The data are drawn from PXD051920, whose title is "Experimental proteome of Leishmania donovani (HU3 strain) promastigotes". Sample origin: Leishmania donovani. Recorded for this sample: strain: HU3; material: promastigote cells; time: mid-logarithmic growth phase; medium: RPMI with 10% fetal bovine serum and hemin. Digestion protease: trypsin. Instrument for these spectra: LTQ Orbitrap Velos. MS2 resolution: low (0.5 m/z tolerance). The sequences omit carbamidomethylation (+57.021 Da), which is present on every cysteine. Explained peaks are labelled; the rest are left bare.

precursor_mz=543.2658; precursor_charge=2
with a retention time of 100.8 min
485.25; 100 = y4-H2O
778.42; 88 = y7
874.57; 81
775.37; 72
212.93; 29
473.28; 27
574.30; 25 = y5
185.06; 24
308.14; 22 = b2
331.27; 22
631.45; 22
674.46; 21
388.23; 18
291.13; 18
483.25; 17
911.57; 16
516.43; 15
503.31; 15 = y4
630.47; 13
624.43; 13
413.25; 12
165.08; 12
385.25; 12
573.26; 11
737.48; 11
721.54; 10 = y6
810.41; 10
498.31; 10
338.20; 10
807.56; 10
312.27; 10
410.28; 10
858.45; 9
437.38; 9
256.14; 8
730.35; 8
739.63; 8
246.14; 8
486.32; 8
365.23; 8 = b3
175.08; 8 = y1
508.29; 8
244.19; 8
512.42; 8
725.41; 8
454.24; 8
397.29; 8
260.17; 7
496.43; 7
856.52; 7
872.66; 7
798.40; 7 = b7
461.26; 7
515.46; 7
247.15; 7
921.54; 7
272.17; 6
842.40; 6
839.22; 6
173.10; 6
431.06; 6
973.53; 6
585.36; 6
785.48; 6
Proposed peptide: FCGFANTLR
Confidence in the match: 99%
Alternative assignments: none
PTMs: only the fixed ones
Molecular formula: C48H72N14O13S
Calculated mass: 1084.5124 Da
Precursor mass error: +4.3 ppm
Intensity explained: 28%
Backbone bonds with an ion: 6 of 8
Neutral mass: 1084.517 Da